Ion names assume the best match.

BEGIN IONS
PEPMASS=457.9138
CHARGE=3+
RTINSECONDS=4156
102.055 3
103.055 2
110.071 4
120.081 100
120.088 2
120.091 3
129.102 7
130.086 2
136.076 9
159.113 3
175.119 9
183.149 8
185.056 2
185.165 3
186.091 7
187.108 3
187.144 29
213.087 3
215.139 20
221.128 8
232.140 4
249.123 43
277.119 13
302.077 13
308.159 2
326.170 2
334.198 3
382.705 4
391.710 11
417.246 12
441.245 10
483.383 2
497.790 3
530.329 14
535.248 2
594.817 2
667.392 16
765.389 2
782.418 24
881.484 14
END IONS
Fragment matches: 175.119 y1 +R; 417.246 y3 +IE; 530.329 y4 +L; 667.392 y5 +H; 334.198 y5^2; 782.418 y6 +N(deam); 391.710 y6^2; 881.484 y7 +V; 441.245 y7^2; 497.790 y8^2 +L; 277.119 b2 +FE; 765.389 y6-17; 382.705 y6-18^2; 249.123 a2; 187.144 int. TL-28; 215.139 int. TL; 102.055 imm. E; 110.071 imm. H; 120.081 imm. F
Ranked matches:
1) FETLVN(deam)HLIER (prob. 99%)
Modified residues: deamidation on N6
Formula: C62H98N16O19
Monoisotopic mass: 1370.7194 Da
Error: +0.1 ppm
Intensity explained: 79%
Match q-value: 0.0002
Precursor neutral mass: 1370.720 Da
Stretches of unproven order: F1-E2, I9-E10

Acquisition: The sample was prepared from Arabidopsis thaliana. The sample: strain: Columbia-0; genotype: wild type. Enzyme used for proteolysis: trypsin. Mass spectrometer Q Exactive HF, fragmentation HCD.